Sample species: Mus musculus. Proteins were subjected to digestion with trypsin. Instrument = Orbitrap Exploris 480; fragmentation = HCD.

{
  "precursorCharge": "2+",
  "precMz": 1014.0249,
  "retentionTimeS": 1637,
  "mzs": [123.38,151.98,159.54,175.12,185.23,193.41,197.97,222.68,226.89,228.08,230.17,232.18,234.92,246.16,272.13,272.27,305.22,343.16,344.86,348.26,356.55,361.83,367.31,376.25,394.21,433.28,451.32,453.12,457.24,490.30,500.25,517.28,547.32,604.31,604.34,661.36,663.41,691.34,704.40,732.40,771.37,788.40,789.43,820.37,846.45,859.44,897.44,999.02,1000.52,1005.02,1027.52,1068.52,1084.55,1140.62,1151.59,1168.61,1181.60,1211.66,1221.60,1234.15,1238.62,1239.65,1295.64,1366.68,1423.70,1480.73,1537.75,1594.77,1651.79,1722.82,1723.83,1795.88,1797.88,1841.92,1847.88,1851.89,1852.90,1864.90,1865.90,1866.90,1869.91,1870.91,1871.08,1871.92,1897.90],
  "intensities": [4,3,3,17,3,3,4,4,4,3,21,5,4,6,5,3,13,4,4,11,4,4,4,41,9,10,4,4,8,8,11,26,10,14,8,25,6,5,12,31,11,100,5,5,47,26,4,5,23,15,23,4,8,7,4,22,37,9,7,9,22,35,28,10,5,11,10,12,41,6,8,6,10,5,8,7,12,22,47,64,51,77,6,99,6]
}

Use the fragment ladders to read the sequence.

Charge 2+ and m/z 1014.0249 put the neutral mass of the precursor at 2026.035 Da.

From a start of water plus a proton (19.018), the y ions read from the C-terminal end:
y1 175.12: +156.10 = R
y2 246.16: +71.04 = A
y? 517.28: +271.12 = maybe D + R; order not shown
y? 604.31: +87.03 = S
y? 691.34: +87.03 = S
y? 788.40: +97.06 = P
y? 859.44: +71.04 = A
y? 1027.52: +168.08 = maybe A + P; order not shown
y? 1084.55: +57.03 = G
y? 1181.60: +97.05 = P
y? 1238.62: +57.02 = G
y? 1295.64: +57.02 = G
y? 1366.68: +71.04 = A
y? 1423.70: +57.02 = G
y? 1480.73: +57.03 = G
y? 1537.75: +57.02 = G
y? 1594.77: +57.02 = G
y? 1651.79: +57.02 = G
From: last y ion; to: whole peptide (MH+); difference: 375.25 = A with the terminal +304.21

b series from the N-terminal end, starting value H+ (1.007):
b1 376.25: +375.24 = A with the terminal +304.21
b2 433.28: +57.03 = G
b3 490.30: +57.02 = G
b4 547.32: +57.02 = G
b5 604.34: +57.02 = G
b6 661.36: +57.02 = G
b7 732.40: +71.04 = A
b8 789.43: +57.03 = G
b9 846.45: +57.02 = G
b11 1000.52: +154.07 = maybe G + P; order not shown
b13 1168.61: +168.09 = maybe A + P; order not shown
b14 1239.65: +71.04 = A

Partial sequence: [TMTpro]-AGGGGGAGGPG[gap 168.09]APSS[gap 271.12]AR.

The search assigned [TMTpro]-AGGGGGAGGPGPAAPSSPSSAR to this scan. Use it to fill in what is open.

The gap of 168.09 is PA, calculated 168.090.
The gap of 271.12 is PSS, calculated 271.117.
The whole peptide comes to 2026.015 Da, against 2026.035 measured.

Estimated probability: 0.99
Fragment assignments: 175.12 is y(1), 246.16 is y(2), 517.28 is y(5), 604.31 is y(6), 691.34 is y(7), 788.40 is y(8), 859.44 is y(9), 1027.52 is y(11), 1084.55 is y(12), 1181.60 is y(13), 1238.62 is y(14), 1295.64 is y(15), 1366.68 is y(16), 1423.70 is y(17), 1480.73 is y(18), 1537.75 is y(19), 1594.77 is y(20), 1651.79 is y(21), 376.25 is b(1), 433.28 is b(2), 490.30 is b(3), 547.32 is b(4), 604.34 is b(5), 661.36 is b(6), 732.40 is b(7), 789.43 is b(8), 846.45 is b(9), 1000.52 is b(11), 1168.61 is b(13), 1239.65 is b(14), 500.25 is y(5)-NH3, 771.37 is y(8)-NH3, 1221.60 is y(14)-NH3, 348.26 is a(1), 704.40 is a(7), 1140.62 is a(13), 1211.66 is a(14), 1005.02 is p-H2O 2+, 272.13 is int(PSS), 343.16 is int(APSS), 394.21 is int(PGPAA), 305.22 is whole tag